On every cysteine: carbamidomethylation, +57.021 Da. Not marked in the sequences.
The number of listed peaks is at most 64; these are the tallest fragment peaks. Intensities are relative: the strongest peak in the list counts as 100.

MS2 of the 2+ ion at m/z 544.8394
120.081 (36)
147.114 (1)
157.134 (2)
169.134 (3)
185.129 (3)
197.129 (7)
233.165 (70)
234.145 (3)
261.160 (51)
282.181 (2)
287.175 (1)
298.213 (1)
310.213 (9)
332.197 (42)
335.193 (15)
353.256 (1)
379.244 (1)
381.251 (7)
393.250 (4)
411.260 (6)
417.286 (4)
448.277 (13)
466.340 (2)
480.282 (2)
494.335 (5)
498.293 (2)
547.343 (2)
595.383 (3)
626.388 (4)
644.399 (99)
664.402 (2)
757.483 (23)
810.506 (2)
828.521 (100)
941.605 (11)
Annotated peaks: 828.521 y8; 644.399 y6; 233.165 a2; 261.160 b2; 332.197 b3; 120.081 imm. F; 757.483 y7; 335.193 y3; 448.277 y4; 941.605 y9; 310.213 internal-LPV; 381.251 internal-ALPV; 197.129 internal-PV; 411.260 internal-PVIT; 626.388 y6-H2O; 185.129 internal-LA; 169.134 internal-PV-CO; 234.145 y2; 810.506 y8-H2O; 498.293 internal-PVITS; 157.134 internal-LA-CO; 547.343 y5; 282.181 internal-ALP; 379.244 y7++; 298.213 internal-LAL; 147.114 y1
Plausible peptides:
1) FLALPVITSK: almost certain, 99%
Modifications: none
Formula: C53H89N11O13
Bond coverage: 9 of 9
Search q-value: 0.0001
Organism: Trichoplusia ni
Order taken from the database: none

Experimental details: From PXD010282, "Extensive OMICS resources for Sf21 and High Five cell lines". The study covers Spodoptera frugiperda and Trichoplusia ni. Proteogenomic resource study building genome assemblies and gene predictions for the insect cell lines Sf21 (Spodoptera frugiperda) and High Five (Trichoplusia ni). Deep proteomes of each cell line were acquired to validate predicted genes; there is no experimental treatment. Sample conditions: strain: High Five; material: cells; extract: tryptic peptides, high pH reversed-phase prefractionated; method: MaxQuant Andromeda peak list, HCD FTMS. Digested with trypsin. Processing: isotope clusters collapsed and converted to charge 1; other peaks left as measured.